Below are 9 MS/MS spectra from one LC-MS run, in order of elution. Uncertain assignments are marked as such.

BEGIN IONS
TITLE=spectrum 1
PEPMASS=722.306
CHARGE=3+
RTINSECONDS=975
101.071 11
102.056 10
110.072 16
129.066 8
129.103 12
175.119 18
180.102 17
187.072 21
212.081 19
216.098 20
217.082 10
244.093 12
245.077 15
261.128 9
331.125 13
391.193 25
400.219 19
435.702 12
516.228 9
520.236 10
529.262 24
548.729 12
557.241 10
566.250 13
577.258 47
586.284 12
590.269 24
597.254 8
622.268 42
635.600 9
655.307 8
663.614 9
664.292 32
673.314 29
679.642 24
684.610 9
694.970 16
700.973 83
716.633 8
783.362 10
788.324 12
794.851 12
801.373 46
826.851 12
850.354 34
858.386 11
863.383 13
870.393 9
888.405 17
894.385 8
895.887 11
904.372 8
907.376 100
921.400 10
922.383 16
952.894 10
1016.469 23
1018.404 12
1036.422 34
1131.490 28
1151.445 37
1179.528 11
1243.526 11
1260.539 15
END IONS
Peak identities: y1 +R = 175.119; y6 = 788.324; y8++ +DK = 516.228; y10 +PD = 1243.526; y10++ = 622.268; y14++ = 826.851; y15+++ +H = 597.254; y16++ +D = 952.894; y16+++ = 635.600; y17+++ +M(ox) = 684.610; b2 +LM(ox) = 261.128; b8 = 922.383; y10-CH4SO = 1179.528; y10-CH4SO++ = 590.269; y14-CH4SO++ = 794.851; b8-CH4SO = 858.386; b8-H2O = 904.372; a8 = 894.385; precursor-CH4SO+++ = 700.973; precursor-NH3+++ = 716.633; immonium Q = 101.071; immonium H = 110.072
Putative IDs:
- LM(ox)DHGQSHPDDKDM(ox)YSTR: 90%
Formula: C87H133N27O34S2; Matched intensity: 29%; Bonds covered: 8 of 17; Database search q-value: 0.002; Stretches of unproven order: G5-H8, P9-D10, D11-K12, D13-T17

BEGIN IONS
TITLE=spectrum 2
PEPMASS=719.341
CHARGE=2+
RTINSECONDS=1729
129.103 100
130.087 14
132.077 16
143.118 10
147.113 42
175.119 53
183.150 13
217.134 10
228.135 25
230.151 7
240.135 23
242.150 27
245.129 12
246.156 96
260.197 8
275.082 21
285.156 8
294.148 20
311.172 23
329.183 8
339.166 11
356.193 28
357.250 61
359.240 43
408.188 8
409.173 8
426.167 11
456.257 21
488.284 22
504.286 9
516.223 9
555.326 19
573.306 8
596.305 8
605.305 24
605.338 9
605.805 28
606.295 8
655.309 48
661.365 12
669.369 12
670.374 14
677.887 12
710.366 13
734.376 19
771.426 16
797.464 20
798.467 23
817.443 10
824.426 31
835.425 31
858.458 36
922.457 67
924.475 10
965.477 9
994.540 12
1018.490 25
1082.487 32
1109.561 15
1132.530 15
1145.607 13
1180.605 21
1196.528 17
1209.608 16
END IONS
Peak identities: y1 +K = 147.113; y2 +I = 260.197; y3 +P = 357.250; y4 +M(ox) = 504.286; y5 +T = 605.338; y6 +E = 734.376; y7 +T = 835.425; y8 +S = 922.457; y9 +C(cam) = 1082.487; y10 +N = 1196.528; y11++ +L = 655.309; b3 +AGL = 242.150; b4 +N = 356.193; b5 +C(cam) = 516.223; y1-H2O = 129.103; y1-NH3 = 130.087; y6-CH4SO = 670.374; y7-CH4SO = 771.426; y8-CH4SO = 858.458; y9-CH4SO = 1018.490; y10-CH4SO = 1132.530; b4-NH3 = 339.166; internal-GLN = 285.156
Putative IDs:
- AGLNC(cam)STETM(ox)PIK: 99%
Formula: C58H100N16O22S2; Matched intensity: 46%; Bonds covered: 11 of 12; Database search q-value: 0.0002; Stretches of unproven order: A1-G2

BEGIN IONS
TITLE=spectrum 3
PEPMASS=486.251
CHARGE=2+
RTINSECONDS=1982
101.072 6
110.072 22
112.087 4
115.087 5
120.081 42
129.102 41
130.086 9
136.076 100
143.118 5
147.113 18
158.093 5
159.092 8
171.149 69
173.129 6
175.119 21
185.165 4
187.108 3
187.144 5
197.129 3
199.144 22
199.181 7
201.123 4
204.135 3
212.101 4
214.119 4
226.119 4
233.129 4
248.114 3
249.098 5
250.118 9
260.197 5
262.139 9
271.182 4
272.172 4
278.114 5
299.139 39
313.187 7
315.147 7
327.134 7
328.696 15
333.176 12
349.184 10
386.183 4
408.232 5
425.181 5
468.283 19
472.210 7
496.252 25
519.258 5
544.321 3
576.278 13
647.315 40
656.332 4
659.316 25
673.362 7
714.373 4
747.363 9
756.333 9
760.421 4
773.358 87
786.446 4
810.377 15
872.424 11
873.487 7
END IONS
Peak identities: y1 +R = 175.119; y3 +SS = 349.184; y4 +F = 496.252; y5 +Y = 659.316; y6 +N = 773.358; y7 +V = 872.424; b2 +VV = 199.144; b3 +N = 313.187; y1-NH3 = 158.093; y6-NH3 = 756.333; a2 = 171.149; internal-VN = 214.119; internal-NY-CO = 250.118; internal-NY = 278.114; internal-NYF = 425.181; immonium R-NH3 = 112.087; immonium F = 120.081; immonium Y = 136.076
Putative IDs:
- VVNYFSSR: 99%
Formula: C44H66N12O13; Matched intensity: 52%; Bonds covered: 6 of 7; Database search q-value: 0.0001; Stretches of unproven order: none
Likely also present: YYAGWADK (2+, m/z 487.22): y1 = 147.113; y2 = 262.139; b2 = 327.134; y3 = 333.176; y4 = 519.258; y5 = 576.278; y6 = 647.315; y7 = 810.377

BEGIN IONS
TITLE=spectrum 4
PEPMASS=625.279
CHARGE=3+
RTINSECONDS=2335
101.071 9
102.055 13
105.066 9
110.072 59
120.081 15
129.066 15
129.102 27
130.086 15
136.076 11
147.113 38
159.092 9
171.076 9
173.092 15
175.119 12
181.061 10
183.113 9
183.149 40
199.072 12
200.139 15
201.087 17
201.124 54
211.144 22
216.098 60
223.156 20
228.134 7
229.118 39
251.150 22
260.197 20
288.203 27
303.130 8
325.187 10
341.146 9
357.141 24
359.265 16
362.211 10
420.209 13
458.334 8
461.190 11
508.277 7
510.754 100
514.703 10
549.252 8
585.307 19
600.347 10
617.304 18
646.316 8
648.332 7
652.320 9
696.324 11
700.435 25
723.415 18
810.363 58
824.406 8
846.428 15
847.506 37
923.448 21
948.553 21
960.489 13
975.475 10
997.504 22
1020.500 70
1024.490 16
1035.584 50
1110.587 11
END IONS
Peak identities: y1 +R = 175.119; y2 +L = 288.203; y5 +END = 646.316; y7 +SL = 846.428; y8 +E = 975.475; b4 = 461.190; b6++ +HD = 357.141; b8++ +WE = 514.703; immonium E = 102.055; immonium H = 110.072; immonium W = 159.092
Putative IDs:
- HGEHHDWESLENDLR: 90%
Formula: C79H112N26O28; Matched intensity: 15%; Bonds covered: 7 of 14; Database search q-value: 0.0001; Stretches of unproven order: H1-H4, H5-D6, S9-L10, E11-D13
Likely also present: TNSTFNQVVLK (2+, m/z 625.84): y1 = 147.113; b2 = 216.098; y2 = 260.197; b3 = 303.130; y3 = 359.265; y4 = 458.334; y6 = 700.435; y7 = 847.506; y8 = 948.553; y9 = 1035.584

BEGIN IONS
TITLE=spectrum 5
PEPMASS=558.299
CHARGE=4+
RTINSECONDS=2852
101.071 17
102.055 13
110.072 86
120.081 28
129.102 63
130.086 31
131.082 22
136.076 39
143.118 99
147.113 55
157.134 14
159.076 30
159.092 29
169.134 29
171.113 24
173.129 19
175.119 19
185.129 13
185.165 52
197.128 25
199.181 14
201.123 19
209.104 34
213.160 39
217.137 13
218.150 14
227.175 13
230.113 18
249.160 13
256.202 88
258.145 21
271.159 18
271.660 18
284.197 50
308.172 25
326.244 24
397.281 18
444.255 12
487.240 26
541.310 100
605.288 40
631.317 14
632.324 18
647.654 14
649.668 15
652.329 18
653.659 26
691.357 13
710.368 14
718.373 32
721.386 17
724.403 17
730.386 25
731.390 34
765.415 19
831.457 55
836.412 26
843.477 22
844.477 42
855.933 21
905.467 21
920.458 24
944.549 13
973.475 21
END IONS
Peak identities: y1 +K = 147.113; y13++ = 855.933; y14++ +V = 905.467; y15+++ +H = 649.668; b2 +LV = 213.160; b3 +A = 284.197; y1-H2O = 129.102; y1-NH3 = 130.086; y2-H2O = 258.145; y11-H2O++ = 710.368; a2 = 185.165; a3 = 256.202; internal-VAH = 308.172; immonium Q = 101.071; immonium E = 102.055; immonium H = 110.072; immonium Y = 136.076; immonium W = 159.092
Putative IDs:
- LVAHVSWELQHYHQLLEK: 90%
Formula: C104H156N28O27; Matched intensity: 37%; Bonds covered: 5 of 17; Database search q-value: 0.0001; Stretches of unproven order: L1-V2, S6-E17

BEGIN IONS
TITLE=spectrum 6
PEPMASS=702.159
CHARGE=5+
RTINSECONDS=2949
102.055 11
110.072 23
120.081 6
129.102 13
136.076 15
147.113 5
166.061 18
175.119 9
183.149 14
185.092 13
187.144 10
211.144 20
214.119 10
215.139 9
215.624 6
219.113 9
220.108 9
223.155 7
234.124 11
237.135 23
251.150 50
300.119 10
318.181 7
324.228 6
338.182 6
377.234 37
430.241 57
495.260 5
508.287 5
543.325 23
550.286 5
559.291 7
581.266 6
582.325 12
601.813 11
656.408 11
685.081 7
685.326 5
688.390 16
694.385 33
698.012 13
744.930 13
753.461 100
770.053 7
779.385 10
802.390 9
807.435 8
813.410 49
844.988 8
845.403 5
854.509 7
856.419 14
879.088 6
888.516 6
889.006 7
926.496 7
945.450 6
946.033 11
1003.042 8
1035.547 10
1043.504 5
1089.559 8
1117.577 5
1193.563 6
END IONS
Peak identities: y1 +R = 175.119; y4 +PGT = 430.241; y4++ = 215.624; y5 +L = 543.325; y6 +L = 656.408; y7 +P = 753.461; y7++ = 377.234; y8 +T = 854.509; b2 +LH = 251.150; b3 +S = 338.182; b5 +AV = 508.287; b11 = 1117.577; b11++ = 559.291; b21+++ = 698.012; b23+++ +PF = 779.385; b11-H2O++ = 550.286; a2 = 223.155; internal-PL-CO = 183.149; internal-SP = 185.092; internal-PL = 211.144; internal-PLL = 324.228; immonium E = 102.055; immonium H = 110.072; immonium F = 120.081
Putative IDs:
- LHSAVLGQSHSPPVAADHTEGPFSETTPLLPGTR: 90%
Formula: C154H240N44O50; Matched intensity: 51%; Bonds covered: 12 of 33; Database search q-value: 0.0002; Stretches of unproven order: L1-H2, A4-V5, L6-S11, P12-G21, P22-F23, S24-T26, P31-T33

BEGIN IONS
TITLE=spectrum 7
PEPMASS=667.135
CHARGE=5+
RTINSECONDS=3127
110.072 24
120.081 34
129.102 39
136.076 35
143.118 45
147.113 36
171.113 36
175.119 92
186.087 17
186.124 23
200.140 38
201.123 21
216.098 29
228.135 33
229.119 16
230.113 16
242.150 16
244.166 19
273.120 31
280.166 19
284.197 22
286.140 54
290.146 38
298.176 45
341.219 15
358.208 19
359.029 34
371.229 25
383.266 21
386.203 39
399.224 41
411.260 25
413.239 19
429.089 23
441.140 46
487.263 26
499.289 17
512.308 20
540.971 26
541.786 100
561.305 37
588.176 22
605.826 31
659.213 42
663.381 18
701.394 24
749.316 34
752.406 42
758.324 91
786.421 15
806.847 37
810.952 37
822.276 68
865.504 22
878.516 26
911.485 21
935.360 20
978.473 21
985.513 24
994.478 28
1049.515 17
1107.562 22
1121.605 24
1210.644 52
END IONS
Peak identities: y1 +K = 147.113; y12 = 1210.644; y12++ = 605.826; y16++ = 810.952; y16+++ = 540.971; b13++ = 758.324; b14++ +P = 806.847; y1-H2O = 129.102; b13-H2O++ = 749.316; a2 = 216.098; internal-TGA = 230.113; internal-GAL = 242.150; internal-PSL-H2O = 280.166; internal-PSL = 298.176; internal-PSLL = 411.260; immonium H = 110.072
Putative IDs:
- ENTATHHSHQAWDPVPSLLPATTGALISHDK: 60%

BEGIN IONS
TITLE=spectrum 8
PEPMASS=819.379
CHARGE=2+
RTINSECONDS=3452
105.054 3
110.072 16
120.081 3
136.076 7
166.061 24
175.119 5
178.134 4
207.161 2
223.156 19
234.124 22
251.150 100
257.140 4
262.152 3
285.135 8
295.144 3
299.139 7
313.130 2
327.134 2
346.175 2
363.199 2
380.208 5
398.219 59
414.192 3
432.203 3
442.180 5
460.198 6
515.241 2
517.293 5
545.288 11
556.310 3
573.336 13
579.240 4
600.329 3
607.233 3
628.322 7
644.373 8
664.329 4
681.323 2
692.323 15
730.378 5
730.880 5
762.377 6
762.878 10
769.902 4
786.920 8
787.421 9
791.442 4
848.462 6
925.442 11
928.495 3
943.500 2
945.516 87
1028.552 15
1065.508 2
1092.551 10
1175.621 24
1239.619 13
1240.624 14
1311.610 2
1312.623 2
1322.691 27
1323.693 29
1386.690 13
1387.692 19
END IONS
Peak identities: y6 = 681.323; y8 +PF = 925.442; y12 = 1311.610; b2 +YY = 327.134; y3-H2O = 363.199; a2 = 299.139; immonium F = 120.081; immonium Y = 136.076; y12 isotope = 1312.623
Putative IDs:
- YYGESLPFGQDSFK: 60%

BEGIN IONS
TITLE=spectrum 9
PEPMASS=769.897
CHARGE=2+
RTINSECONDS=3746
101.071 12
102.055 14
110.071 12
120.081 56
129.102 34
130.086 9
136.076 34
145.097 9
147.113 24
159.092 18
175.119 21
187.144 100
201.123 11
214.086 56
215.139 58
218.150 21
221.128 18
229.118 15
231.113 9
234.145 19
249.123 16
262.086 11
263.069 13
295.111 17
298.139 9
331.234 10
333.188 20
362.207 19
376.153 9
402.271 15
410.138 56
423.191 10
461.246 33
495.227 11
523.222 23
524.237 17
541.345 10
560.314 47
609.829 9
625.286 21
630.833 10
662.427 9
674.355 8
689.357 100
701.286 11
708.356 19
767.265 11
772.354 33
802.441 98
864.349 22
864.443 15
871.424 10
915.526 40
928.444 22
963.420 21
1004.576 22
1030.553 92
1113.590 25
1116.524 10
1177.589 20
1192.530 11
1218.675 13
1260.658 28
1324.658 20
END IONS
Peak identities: y1 +R = 175.119; y3 +SA = 333.188; y4 +Q = 461.246; y5 +V = 560.314; y6 +E = 689.357; y7 +I = 802.441; y8 +L = 915.526; y9 +D = 1030.553; y10 +M(ox) = 1177.589; y11 +F = 1324.658; b2 +TI = 215.139; b3 +F = 362.207; y10-CH4SO = 1113.590; y11-CH4SO = 1260.658; a2 = 187.144; internal-DL-CO = 201.123; internal-DL = 229.118; internal-M(ox)D = 263.069; internal-FM(ox) = 295.111; internal-M(ox)DL = 376.153; internal-FM(ox)D = 410.138; internal-IFM(ox)D = 523.222; immonium Q = 101.071; immonium E = 102.055; immonium F = 120.081
Putative IDs:
- TIFM(ox)DLIEVQSAR: 99%
Formula: C67H111N17O22S; Matched intensity: 59%; Bonds covered: 10 of 12; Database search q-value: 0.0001; Stretches of unproven order: T1-I2, S11-A12
Likely also present: WGEAGAEYVVESTGVFTTM(ox)EK (3+, m/z 769.69): y1 = 147.113; y3 = 423.191; y4 = 524.237; y5 = 625.286; b7 = 701.286; y6 = 772.354; b8 = 864.349; y7 = 871.424; y8 = 928.444; b9 = 963.420; y10 = 1116.524

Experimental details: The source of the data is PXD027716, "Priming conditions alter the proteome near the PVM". The biological source of the sample is Mus musculus. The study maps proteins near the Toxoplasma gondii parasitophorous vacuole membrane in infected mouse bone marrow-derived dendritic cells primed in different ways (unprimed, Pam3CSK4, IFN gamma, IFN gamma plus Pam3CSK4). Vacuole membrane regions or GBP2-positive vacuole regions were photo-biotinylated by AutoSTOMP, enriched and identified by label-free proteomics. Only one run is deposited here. Proteolytic enzyme: trypsin. The measurements used Q Exactive HF as the mass spectrometer and HCD for fragmentation.